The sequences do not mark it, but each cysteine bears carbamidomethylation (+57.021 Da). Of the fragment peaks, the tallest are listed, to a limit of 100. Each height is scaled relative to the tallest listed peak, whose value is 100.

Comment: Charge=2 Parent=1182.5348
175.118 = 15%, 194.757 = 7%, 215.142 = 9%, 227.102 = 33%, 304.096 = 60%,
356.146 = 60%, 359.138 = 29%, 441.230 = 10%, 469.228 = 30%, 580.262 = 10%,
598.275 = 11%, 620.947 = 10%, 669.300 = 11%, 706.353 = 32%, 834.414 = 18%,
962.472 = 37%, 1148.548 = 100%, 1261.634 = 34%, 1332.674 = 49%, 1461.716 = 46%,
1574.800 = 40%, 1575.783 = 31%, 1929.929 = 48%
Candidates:
  MDGMPEEIEALWQQGTEMLR [99%]
PTMs: none
Formula: C100H158N26O34S3
Calculated mass: 2363.0596 Da
Explained intensity: 84%
Bonds covered: 11 of 19
Protein: Glutamyl-tRNA(Gln) amidotransferase subunit A (gatA, Q5LP80)
Location: 274-293
Organism: Ruegeria pomeroyi
Precursor neutral mass: 2363.055 Da
Assigned peaks:
m/z 175.118: y1
m/z 706.353: y6
m/z 834.414: y7
m/z 962.472: y8
m/z 1148.548: y9
m/z 1261.634: y10
m/z 1332.674: y11
m/z 1461.716: y12
m/z 1574.800: y13
m/z 1929.929: y16
m/z 304.096: b3
m/z 227.102: int. PE
m/z 356.146: int. PEE
m/z 469.228: int. PEEI
m/z 598.275: int. PEEIE

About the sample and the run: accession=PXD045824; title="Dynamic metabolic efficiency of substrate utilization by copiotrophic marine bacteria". The study's record names Alteromonas macleodii and Ruegeria pomeroyi DSS-3. Experimental condition: strain: DSS-3; material: cells; medium: acetate. Protease for the digest: trypsin. Measurements were performed with Orbitrap Fusion as the instrument.